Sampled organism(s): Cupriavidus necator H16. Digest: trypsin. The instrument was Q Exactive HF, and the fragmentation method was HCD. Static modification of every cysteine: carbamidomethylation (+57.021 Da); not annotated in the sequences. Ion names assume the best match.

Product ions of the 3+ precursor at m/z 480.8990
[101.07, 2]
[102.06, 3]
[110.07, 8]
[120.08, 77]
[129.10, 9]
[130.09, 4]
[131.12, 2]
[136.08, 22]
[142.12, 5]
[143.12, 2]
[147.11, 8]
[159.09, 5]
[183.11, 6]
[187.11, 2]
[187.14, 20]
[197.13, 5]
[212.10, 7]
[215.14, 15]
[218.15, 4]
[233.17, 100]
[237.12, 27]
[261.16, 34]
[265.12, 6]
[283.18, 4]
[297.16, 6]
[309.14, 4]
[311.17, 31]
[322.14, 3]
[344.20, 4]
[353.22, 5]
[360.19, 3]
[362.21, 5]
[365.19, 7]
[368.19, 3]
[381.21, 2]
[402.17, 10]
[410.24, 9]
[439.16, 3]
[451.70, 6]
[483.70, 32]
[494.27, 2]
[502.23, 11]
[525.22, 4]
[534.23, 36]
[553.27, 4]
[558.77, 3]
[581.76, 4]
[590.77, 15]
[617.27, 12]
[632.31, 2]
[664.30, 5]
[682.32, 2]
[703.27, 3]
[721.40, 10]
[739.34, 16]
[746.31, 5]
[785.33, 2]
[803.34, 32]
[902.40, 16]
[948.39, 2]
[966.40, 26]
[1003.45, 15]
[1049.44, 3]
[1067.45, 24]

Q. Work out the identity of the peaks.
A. 147.11: y1 +K, 218.15: y2 +A, 365.19: y3 +M[Oxidation], 617.27: y5 +HD, 309.14: y5^2+, 746.31: y6 +E, 803.34: y7 +G, 402.17: y7^2+, 966.40: y8 +Y, 483.70: y8^2+, 1067.45: y9 +T, 534.23: y9^2+, 590.77: y10^2+ +I, 664.30: y11^2+ +F, 261.16: b2 +IF, 129.10: y1-H2O, 130.09: y1-NH3, 553.27: y5-CH4SO, 682.32: y6-CH4SO, 739.34: y7-CH4SO, 785.33: y7-H2O, 902.40: y8-CH4SO, 948.39: y8-H2O, 451.70: y8-CH4SO^2+, 1003.45: y9-CH4SO, 1049.44: y9-H2O, 502.23: y9-CH4SO^2+, 525.22: y9-H2O^2+, 558.77: y10-CH4SO^2+, 581.76: y10-H2O^2+, 632.31: y11-CH4SO^2+, 233.17: a2, 187.14: internal IT-CO, 197.13: internal IT-H2O, 215.14: internal IT, 237.12: internal TY-CO, 265.12: internal TY, 322.14: internal TYG, 344.20: internal FIT-H2O, 362.21: internal FIT, 439.16: internal GEHD, 102.06: imm E, 110.07: imm H, 120.08: imm F, 136.08: imm Y

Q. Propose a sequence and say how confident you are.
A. IFITYGEHDM[Oxidation]AK, probability 99%